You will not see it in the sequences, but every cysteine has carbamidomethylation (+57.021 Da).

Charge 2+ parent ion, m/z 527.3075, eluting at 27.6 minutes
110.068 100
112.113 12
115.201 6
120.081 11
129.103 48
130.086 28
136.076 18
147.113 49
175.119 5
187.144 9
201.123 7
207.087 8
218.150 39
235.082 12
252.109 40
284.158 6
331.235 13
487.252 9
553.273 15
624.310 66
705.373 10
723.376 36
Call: HNSTIAVIAK, probability 0.99
Modified residues: none; Calculated mass: 1052.5978 Da; Mass error: +2.5 ppm; Matched intensity: 67%; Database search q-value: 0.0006; From protein: Pyruvate kinase (pyk, S6A906); Residues: 208-217; Observed mass: 1052.600 Da
Peak labels: 624.310 [b6] | 147.113 [y1] | 129.103 [y1-H2O] | 252.109 [b2] | 218.150 [y2] | 723.376 [b7] | 130.086 [y1-NH3] | 553.273 [b5] | 331.235 [y3] | 235.082 [b2-NH3] | 705.373 [b7-H2O] | 201.123 [y2-NH3]

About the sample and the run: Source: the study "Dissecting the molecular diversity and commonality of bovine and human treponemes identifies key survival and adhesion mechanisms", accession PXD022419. Recorded for this sample: organism: Treponema pedis; material: cell pellet. Digested with trypsin. Mass spectrometer used: Q Exactive.